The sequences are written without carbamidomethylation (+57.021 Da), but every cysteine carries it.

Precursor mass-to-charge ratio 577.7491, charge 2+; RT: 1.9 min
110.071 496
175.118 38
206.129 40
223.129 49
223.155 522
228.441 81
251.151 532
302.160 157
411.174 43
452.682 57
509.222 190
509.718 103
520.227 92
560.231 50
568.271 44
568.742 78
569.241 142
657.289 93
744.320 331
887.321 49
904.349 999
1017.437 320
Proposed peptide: HLCSHGQCR [almost certain]
PTMs: only the fixed ones
Bond coverage: 6 of 8
Protein match: Latent-transforming growth factor beta-binding protein 1 (Ltbp1, Q00918)
Location: 1120-1128
Precursor neutral mass: 1153.484 Da
Matched peaks: 175.12 -> y1, 520.23 -> y4, 657.29 -> y5, 744.32 -> y6, 904.35 -> y7, 452.68 -> y7^2, 1017.44 -> y8, 509.22 -> y8^2, 251.15 -> b2, 887.32 -> y7-NH3, 223.16 -> a2, 568.74 -> prec-H2O^2, 569.24 -> prec-NH3^2, 110.07 -> imm(H)

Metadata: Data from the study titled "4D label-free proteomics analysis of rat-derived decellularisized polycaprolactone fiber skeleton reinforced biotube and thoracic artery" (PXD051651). Sample source (organism): Rattus norvegicus. Experimental condition: material: decellularized polycaprolactone fiber reinforced biotube. Digestion: trypsin. The instrument was Orbitrap Fusion, and the fragmentation method was HCD.